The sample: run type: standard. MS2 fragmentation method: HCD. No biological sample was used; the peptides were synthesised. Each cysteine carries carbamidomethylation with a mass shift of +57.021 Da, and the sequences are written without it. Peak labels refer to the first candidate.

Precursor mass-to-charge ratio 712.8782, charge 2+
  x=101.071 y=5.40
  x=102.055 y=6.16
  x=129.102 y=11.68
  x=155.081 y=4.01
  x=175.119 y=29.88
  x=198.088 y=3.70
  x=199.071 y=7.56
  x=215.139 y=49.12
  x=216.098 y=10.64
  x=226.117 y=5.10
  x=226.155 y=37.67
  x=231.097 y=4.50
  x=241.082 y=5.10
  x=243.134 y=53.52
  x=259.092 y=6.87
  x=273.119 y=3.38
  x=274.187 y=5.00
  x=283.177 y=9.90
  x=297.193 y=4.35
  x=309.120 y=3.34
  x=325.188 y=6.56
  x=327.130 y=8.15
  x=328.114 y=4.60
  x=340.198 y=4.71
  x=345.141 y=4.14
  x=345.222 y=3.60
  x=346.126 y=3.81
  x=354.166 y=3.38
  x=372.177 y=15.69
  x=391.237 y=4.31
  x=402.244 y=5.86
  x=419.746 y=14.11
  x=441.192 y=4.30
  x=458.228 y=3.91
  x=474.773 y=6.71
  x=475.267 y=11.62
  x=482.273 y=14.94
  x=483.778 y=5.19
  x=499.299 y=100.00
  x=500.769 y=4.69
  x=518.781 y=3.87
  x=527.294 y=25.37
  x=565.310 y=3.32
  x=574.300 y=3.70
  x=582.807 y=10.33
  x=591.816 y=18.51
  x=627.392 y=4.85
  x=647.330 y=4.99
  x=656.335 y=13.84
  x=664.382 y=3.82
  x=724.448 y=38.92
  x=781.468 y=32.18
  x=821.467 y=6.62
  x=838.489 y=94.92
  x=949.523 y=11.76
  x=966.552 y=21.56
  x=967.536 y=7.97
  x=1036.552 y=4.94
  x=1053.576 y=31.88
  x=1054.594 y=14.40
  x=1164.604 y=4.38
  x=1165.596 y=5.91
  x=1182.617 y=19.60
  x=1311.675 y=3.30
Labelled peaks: [(175.119, "y1"), (274.187, "y2"), (345.222, "y3"), (402.244, "y4"), (499.299, "y5"), (627.392, "y6"), (724.448, "y7"), (781.468, "y8"), (391.237, "y8 2+"), (838.489, "y9"), (419.746, "y9 2+"), (966.552, "y10"), (483.778, "y10 2+"), (1053.576, "y11"), (527.294, "y11 2+"), (1182.617, "y12"), (591.816, "y12 2+"), (1311.675, "y13"), (656.335, "y13 2+"), (243.134, "b2"), (372.177, "b3"), (482.273, "y5-NH3"), (821.467, "y9-NH3"), (949.523, "y10-NH3"), (475.267, "y10-NH3 2+"), (1036.552, "y11-NH3"), (518.781, "y11-NH3 2+"), (1164.604, "y12-H2O"), (1165.596, "y12-NH3"), (582.807, "y12-H2O 2+"), (647.330, "y13-H2O 2+"), (354.166, "b3-H2O"), (441.192, "b4-H2O"), (215.139, "a2"), (155.081, "int GP"), (198.088, "int SQ-H2O"), (216.098, "int SQ"), (226.117, "int PGA"), (226.155, "int PK"), (231.097, "int EE-CO"), (241.082, "int EE-H2O"), (259.092, "int EE"), (273.119, "int SQG"), (283.177, "int GPK"), (325.188, "int PGAV"), (327.130, "int ESQ-H2O"), (328.114, "int EES-H2O"), (340.198, "int GGPK"), (345.141, "int ESQ"), (346.126, "int EES"), (101.071, "imm. Q"), (102.055, "imm. E")]
Best hit: LEESQGGPKPGAVR, probability 99%
Mods: none
Measured neutral mass: 1423.742 Da
Residues the ladder does not order: none